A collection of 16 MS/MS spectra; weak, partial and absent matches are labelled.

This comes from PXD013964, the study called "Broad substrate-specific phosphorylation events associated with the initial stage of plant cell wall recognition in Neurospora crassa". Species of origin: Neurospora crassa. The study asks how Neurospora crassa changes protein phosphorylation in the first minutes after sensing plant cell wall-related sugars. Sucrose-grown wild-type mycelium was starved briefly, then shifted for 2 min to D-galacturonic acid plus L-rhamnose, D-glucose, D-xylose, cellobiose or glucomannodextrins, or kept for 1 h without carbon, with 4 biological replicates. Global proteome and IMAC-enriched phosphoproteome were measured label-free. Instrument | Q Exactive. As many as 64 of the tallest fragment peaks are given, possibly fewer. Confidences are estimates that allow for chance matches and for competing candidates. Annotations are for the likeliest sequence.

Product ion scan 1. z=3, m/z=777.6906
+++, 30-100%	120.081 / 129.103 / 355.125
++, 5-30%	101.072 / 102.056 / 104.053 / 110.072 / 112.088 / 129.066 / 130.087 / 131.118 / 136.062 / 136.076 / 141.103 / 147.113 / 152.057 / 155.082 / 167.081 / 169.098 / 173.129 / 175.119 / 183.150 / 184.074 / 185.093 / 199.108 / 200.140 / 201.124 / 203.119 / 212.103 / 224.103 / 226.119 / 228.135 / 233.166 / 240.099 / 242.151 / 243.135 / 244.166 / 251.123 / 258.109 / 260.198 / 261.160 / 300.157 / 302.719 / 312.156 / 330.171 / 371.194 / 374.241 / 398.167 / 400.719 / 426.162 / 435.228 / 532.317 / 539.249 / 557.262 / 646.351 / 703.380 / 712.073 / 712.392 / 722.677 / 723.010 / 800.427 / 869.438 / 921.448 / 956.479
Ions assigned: y1+ +K (147.113); y2+ +L (260.198); y3+ +N (374.241); y5+ +SA (532.317); y6+ +N (646.351); y7+ +G (703.380); y8+ +P (800.427); y8++ (400.719); b2+ +EQ (258.109); b5+ +DAI (557.262); y1-H2O+ (129.103); y1-NH3+ (130.087); y9-H3PO4+ (869.438); y9-H3PO4++ (435.228); y10-H3PO4+ (956.479); b2-H2O+ (240.099); b3-H2O+ (355.125); b4-H2O+ (426.162); b5-H2O+ (539.249); a1+ (102.056); internal PG (155.082); internal SL-CO (173.129); internal NL-CO (200.140); internal SL (201.124); internal NL (228.135); internal LF-CO (233.166); internal IE (243.135); internal LF (261.160); internal DAI (300.157); internal IES-H2O (312.156); internal IES (330.171); immonium Q (101.072); immonium M (104.053); immonium F (120.081)
Peptide: EQDAIESLLFMSS(ph)PGNSANLK
Certainty: 90%
Other possibilities: EQDAIESLLFMS(ph)SPGNSANLK [5%]
Backbone bonds with an ion: 9 of 20

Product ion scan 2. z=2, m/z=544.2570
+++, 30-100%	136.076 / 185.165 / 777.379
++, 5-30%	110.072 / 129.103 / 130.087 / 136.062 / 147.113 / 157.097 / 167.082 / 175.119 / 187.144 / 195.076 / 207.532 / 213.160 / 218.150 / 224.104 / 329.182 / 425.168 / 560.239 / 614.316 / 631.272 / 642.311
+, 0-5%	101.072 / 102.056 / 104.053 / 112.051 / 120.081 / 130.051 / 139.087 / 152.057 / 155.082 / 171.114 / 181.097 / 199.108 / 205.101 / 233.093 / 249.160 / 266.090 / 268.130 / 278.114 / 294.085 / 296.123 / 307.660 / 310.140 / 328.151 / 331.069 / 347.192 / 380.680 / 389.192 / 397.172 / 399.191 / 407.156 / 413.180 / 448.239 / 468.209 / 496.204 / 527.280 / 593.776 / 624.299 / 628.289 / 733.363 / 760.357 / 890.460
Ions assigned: y1+ +K (147.113); y2+ +A (218.150); y3+ +E (347.192); y4+ +T (448.239); b2+ +VI (213.160); y1-H2O+ (129.103); y1-NH3+ (130.087); y3-H2O+ (329.182); y5-H2O+ (527.280); y6-H3PO4+ (614.316); y6-H3PO4++ (307.660); y7-H3PO4+ (777.379); y7-H3PO4++ (389.192); y8-H3PO4+ (890.460); a2+ (185.165); internal PT-CO (171.114); internal PT-H2O (181.097); internal PT (199.108); internal PTE-H2O (310.140); internal PTE (328.151); internal YS(ph) (331.069); internal PTEA (399.191); immonium E (102.056); immonium Y (136.076)
Peptide: VIYS(ph)PTEAK
Certainty: 99%
Backbone bonds with an ion: 5 of 8

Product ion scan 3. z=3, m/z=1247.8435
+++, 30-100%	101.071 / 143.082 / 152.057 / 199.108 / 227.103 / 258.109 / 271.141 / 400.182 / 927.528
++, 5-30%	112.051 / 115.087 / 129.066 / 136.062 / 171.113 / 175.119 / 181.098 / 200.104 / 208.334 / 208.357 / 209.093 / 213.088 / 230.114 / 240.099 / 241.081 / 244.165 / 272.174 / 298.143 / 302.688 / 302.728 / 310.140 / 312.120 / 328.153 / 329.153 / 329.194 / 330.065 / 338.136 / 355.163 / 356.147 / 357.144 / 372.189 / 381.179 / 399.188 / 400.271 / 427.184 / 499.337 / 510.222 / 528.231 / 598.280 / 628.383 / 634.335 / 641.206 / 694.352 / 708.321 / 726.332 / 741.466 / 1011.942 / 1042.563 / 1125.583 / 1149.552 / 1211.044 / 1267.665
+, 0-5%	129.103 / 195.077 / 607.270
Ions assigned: no assignments
Peptide: not identified

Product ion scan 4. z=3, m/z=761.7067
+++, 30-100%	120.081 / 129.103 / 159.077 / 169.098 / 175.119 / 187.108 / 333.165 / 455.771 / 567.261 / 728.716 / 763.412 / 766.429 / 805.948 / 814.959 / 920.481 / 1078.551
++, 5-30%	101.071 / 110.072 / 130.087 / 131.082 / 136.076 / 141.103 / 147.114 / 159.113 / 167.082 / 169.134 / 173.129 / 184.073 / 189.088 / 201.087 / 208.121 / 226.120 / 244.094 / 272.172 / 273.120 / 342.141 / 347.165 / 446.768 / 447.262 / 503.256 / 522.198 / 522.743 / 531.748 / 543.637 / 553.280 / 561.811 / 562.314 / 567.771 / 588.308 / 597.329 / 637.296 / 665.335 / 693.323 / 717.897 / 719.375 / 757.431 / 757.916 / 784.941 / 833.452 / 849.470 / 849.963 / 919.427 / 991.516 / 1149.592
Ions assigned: y1+ +R (175.119); y2+ +P (272.172); y7++ (455.771); y9++ +PD (561.811); y10++ +A (597.329); y13++ +GAI (717.897); y14++ +P (766.429); y15++ +P (814.959); b2+ +TG (159.077); b3+ +N (273.120); y7-H2O++ (446.768); y7-NH3++ (447.262); y14-H2O++ (757.431); y14-NH3++ (757.916); y15-H2O++ (805.948); y16-H3PO4++ (849.470); b18-H2O++ (919.427); a2+ (131.082); internal PGA (226.120); immonium Q (101.071); y9++ M+1 (562.314); y16-H3PO4++ M+1 (849.963)
Peptide: TGNNTS(ph)PPGAIAPDQRPTRPR
Certainty: 95%
Backbone bonds with an ion: 10 of 20

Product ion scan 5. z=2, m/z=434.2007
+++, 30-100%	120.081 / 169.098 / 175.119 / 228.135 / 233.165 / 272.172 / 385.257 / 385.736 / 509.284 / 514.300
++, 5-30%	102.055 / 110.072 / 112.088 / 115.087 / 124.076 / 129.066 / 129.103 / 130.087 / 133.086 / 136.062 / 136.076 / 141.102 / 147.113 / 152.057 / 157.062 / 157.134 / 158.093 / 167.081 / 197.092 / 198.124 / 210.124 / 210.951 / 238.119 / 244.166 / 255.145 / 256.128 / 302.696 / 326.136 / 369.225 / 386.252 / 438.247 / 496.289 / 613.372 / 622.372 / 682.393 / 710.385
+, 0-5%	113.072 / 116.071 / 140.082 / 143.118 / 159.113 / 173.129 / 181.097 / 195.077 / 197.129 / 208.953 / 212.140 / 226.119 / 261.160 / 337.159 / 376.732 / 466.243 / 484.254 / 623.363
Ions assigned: y1+ +R (175.119); y2+ +P (272.172); y3+ +L (385.257); y4+ +E (514.300); y5+ +V (613.372); y1-NH3+ (158.093); y2-NH3+ (255.145); y4-H2O+ (496.289); y6-H3PO4+ (682.393); b2-H3PO4+ (157.062); b3-H3PO4+ (256.128); immonium E (102.055); immonium R-NH3 (112.088)
Peptide: SS(ph)VELPR
Certainty: 80%
Other possibilities: S(ph)SVELPR [20%]

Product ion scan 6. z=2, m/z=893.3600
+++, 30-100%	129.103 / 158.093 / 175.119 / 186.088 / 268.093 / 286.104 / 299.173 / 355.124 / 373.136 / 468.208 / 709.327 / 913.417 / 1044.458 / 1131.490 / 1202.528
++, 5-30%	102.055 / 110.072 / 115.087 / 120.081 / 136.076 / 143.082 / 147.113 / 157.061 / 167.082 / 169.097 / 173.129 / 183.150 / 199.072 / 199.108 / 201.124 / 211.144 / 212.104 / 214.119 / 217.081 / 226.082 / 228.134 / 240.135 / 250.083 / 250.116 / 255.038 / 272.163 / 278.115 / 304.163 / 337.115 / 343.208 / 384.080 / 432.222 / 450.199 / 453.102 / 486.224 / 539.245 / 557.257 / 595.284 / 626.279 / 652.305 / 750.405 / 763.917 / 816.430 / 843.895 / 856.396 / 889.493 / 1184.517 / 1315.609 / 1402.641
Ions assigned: y1+ +R (175.119); y2+ +E (304.163); y4+ +GA (432.222); y5+ +Y (595.284); y6+ +G (652.305); y7+ +G (709.327); y8+ +F (856.396); y9+ +G (913.417); y10+ +M (1044.458); y11+ +S (1131.490); y12+ +A (1202.528); y13+ +L (1315.609); y14+ +S (1402.641); b2+ +SS(ph) (255.038); b3+ +E (384.080); y1-NH3+ (158.093); y12-H2O+ (1184.517); b2-H3PO4+ (157.061); b3-H3PO4+ (286.104); b4-H3PO4+ (373.136); b4-H2O+ (453.102); b5-H3PO4+ (486.224); b6-H3PO4+ (557.257); internal SL-CO (173.129); internal ES-H2O (199.072); internal SL (201.124); internal ES (217.081); internal SLA (272.163); internal GGY (278.115); immonium E (102.055); immonium F (120.081); immonium Y (136.076)
Peptide: SS(ph)ESLASMGFGGYGAER
Certainty: 65%
Other possibilities: S(ph)SESLASMGFGGYGAER [30%]

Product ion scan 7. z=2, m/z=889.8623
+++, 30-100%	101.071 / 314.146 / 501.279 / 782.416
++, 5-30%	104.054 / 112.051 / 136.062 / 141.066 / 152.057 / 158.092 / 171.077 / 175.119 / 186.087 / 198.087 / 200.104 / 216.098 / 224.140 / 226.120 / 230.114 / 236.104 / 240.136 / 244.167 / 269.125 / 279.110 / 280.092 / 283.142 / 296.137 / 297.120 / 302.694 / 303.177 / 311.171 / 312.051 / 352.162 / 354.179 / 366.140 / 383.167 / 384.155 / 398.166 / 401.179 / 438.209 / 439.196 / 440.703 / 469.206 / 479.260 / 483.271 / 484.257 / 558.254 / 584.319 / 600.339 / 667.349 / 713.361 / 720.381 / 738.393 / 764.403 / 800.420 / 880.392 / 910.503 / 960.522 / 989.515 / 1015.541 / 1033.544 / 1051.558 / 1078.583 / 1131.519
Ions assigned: y1+ +R (175.119); y2+ +Q (303.177); y4+ +PT (501.279); y7+ +PTT(ph) (880.392); y7++ (440.703); b2+ +NA (186.087); b3+ +Q (314.146); b4+ +S (401.179); y4-H2O+ (483.271); y4-NH3+ (484.257); y5-H3PO4+ (584.319); y7-H3PO4+ (782.416); b3-H2O+ (296.137); b3-NH3+ (297.120); b4-H2O+ (383.167); b4-NH3+ (384.155); a2+ (158.092); internal QS-H2O (198.087); internal AQ (200.104); internal QS (216.098); internal TQ (230.114); immonium Q (101.071); immonium M (104.054)
Peptide: NAQSMS(ph)SLPTT(ph)PTQR
Certainty: 55%
Other possibilities: NAQSMSS(ph)LPTT(ph)PTQR [35%]

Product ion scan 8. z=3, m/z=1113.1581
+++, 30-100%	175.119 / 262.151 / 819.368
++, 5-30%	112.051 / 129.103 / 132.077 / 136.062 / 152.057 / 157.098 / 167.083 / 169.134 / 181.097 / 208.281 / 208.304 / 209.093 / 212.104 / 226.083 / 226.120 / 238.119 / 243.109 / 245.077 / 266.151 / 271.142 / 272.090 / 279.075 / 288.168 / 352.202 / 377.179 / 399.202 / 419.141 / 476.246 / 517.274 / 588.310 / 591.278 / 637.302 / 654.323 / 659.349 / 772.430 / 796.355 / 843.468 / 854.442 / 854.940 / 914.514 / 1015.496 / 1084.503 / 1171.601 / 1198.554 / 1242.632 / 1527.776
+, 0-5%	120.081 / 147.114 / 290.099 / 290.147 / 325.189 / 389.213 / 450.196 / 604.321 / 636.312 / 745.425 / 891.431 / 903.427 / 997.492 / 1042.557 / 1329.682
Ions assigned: no assignments
Peptide: no reliable match

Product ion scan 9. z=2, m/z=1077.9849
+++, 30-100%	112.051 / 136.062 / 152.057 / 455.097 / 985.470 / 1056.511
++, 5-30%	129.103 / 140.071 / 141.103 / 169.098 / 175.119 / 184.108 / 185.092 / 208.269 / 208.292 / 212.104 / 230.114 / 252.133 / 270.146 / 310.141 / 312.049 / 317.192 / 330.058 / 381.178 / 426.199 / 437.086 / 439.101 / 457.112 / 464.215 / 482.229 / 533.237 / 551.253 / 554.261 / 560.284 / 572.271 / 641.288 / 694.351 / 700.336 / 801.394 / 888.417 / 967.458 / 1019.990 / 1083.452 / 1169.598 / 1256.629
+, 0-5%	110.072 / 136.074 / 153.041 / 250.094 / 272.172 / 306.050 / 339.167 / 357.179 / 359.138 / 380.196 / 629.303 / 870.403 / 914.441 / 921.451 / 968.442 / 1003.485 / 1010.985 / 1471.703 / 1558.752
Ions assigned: y1+ +R (175.119); y3+ +AA (317.192); y5+ +QD (560.284); y10+ (1083.452); b2+ +QT (230.114); b8+ (801.394); b9+ +S (888.417); b12+ +LAP (1169.598); b13+ +S (1256.629); y6-H3PO4+ (629.303); y7-H3PO4+ (700.336); y10-H3PO4+ (985.470); y10-H2O++ (533.237); y11-H3PO4+ (1056.511); y15-H3PO4+ (1471.703); y16-H3PO4+ (1558.752); y19-H3PO4++ (914.441); b2-H2O+ (212.104); b3-NH3+ (310.141); b4-H2O+ (380.196); b4-NH3+ (381.178); b5-NH3+ (482.229); b9-H2O+ (870.403); internal TPA-H2O (252.133); internal TPA (270.146); internal PATS (357.179); internal PATSSQ (572.271)
Peptide: QTPATSSQSLAPSTAS(ph)QDAAR
Certainty: 75%
Other possibilities: QTPATSSQSLAPS(ph)TASQDAAR [25%]

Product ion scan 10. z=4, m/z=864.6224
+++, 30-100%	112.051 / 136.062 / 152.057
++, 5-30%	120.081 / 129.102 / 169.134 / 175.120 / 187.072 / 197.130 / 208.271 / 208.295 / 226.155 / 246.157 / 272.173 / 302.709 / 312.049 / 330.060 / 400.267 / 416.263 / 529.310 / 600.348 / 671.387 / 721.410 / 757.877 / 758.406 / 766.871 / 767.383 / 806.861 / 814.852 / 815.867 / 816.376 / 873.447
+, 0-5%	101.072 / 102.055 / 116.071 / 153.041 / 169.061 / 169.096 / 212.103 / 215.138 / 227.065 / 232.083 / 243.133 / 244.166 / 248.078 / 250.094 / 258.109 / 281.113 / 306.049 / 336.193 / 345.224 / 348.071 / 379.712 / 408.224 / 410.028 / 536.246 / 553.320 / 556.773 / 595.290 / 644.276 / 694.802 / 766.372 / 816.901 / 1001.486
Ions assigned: no assignments
Peptide: unidentified

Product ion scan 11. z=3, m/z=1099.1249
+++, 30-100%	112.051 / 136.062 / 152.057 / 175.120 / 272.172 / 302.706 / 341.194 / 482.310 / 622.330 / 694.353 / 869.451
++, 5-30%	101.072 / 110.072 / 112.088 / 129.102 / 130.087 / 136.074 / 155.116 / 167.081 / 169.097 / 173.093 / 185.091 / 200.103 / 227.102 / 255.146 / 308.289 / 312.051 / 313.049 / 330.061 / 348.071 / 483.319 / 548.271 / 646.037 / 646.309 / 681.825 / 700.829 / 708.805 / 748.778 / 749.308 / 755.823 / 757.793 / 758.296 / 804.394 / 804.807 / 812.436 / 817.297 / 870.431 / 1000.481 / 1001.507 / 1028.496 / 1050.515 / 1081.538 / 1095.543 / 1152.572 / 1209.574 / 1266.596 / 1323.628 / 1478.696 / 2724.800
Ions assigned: no assignments
Peptide: no confident match

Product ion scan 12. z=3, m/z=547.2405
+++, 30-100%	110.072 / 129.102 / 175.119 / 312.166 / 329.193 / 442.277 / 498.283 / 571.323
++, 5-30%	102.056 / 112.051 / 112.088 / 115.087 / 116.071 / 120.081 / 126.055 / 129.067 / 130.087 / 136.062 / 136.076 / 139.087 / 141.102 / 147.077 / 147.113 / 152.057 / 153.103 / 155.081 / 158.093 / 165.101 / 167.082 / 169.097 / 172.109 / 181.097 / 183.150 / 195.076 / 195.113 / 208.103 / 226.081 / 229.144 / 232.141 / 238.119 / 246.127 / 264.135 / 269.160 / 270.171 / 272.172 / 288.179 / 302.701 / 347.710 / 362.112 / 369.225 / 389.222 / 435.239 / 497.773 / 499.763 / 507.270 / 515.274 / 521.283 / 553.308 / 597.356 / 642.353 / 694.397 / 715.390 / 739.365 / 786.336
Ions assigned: y1+ +R (175.119); y2+ +G (232.141); y3+ +P (329.193); y3++ (165.101); y4+ +I (442.277); y5+ +E (571.323); y6+ +A (642.353); y1-NH3+ (158.093); y3-NH3+ (312.166); y5-H2O+ (553.308); y7-NH3+ (739.365); b7-H3PO4+ (786.336); immonium E (102.056); immonium R-NH3 (112.088)
Peptide: S(ph)STREQDNAEIPGR
Certainty: 55%
Other possibilities: SS(ph)TREQDNAEIPGR [25%]; SST(ph)REQDNAEIPGR [15%]

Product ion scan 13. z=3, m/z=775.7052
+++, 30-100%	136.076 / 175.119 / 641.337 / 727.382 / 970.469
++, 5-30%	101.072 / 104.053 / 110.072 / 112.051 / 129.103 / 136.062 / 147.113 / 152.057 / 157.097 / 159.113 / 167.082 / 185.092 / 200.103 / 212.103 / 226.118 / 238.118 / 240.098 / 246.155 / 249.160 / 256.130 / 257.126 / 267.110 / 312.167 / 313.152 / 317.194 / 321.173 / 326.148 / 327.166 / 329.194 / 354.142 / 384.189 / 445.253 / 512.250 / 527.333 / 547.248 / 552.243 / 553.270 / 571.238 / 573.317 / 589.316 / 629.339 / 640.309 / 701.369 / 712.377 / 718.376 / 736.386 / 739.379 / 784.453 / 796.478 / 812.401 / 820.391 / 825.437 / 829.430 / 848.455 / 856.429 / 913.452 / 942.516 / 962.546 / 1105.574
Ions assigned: y1+ +R (175.119); y2+ +A (246.155); y3+ +A (317.194); y4+ +Q (445.253); y5+ +Q (573.317); y6+ +Q (701.369); y7+ +Q (829.430); y8+ +L (942.516); y9+ +Y (1105.574); y7-NH3+ (812.401); b3-H3PO4+ (256.130); b4-H3PO4+ (327.166); b5-H3PO4+ (384.189); b6-H3PO4+ (512.250); b7-H3PO4+ (640.309); b8-H3PO4+ (739.379); internal AGQ (257.126); internal PSAQY (547.248); immonium Q (101.072); immonium Y (136.076)
Peptide: S(ph)VSAGQQVPSAQYLQQQQAAR
Certainty: 75%
Other possibilities: SVS(ph)AGQQVPSAQYLQQQQAAR [25%]

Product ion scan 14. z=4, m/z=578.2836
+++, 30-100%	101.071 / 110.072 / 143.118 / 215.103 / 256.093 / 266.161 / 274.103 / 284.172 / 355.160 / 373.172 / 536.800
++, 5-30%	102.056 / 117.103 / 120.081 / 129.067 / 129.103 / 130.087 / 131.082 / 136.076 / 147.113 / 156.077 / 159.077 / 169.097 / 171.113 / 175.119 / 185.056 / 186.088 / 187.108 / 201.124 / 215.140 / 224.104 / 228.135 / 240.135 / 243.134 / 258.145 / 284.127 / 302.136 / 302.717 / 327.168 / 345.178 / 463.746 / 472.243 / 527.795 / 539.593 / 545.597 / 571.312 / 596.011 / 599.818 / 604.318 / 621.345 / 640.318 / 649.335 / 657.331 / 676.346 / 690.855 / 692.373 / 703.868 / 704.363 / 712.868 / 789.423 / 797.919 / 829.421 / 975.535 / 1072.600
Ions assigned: y1+ +K (147.113); y2+ +H (284.172); y5+ +SHI (621.345); y8+ +PKE (975.535); y9+ +P (1072.600); y9++ (536.800); b2+ +VD (215.103); b3+ +S (302.136); b4+ +A (373.172); b5+ +V (472.243); b7+ +QG (657.331); y1-H2O+ (129.103); y1-NH3+ (130.087); y2-H2O+ (266.161); y5-NH3+ (604.318); y9-H2O++ (527.795); y10-H3PO4++ (571.312); b3-H2O+ (284.127); b4-H2O+ (355.160); a2+ (187.108); a4+ (345.178); internal SA-CO (131.082); internal AV-CO (143.118); internal SA (159.077); internal AV (171.113); internal QG (186.088); internal LE-CO (215.140); internal VQ (228.135); internal KE-H2O (240.135); internal LE (243.134); internal DSA-H2O (256.093); internal KE (258.145); internal DSA (274.103); internal PPKESH (676.346); internal PKESHI (692.373); immonium Q (101.071); immonium E (102.056); immonium H (110.072)
Peptide: VDSAVQGLEATS(ph)PPKESHIHK
Certainty: 95%
Backbone bonds with an ion: 10 of 20

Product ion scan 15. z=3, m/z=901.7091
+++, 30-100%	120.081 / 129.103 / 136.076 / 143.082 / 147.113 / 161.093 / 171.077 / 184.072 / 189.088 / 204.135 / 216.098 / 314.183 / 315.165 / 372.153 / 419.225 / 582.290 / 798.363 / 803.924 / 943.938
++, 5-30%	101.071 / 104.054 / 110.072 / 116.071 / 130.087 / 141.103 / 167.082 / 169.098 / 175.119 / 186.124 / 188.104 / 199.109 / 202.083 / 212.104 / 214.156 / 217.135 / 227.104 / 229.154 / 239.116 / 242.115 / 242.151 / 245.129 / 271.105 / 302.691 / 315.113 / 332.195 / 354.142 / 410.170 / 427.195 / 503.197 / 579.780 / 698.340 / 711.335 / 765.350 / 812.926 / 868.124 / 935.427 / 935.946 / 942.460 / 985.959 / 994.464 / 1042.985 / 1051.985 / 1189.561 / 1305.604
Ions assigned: no assignments
Peptide: not identified

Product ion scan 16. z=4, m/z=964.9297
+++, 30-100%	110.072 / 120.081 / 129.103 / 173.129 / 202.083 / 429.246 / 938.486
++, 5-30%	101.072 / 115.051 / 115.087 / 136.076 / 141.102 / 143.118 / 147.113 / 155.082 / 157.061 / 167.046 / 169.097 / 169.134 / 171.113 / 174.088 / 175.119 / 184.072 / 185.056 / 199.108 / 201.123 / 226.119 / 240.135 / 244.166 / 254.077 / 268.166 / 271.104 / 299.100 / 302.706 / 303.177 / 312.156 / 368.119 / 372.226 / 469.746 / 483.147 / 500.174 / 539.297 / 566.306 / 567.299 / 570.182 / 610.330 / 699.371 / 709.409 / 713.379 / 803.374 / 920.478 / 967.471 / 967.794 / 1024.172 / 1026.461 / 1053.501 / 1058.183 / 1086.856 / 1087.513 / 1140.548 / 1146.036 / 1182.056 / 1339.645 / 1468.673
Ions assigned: no assignments
Peptide: no reliable match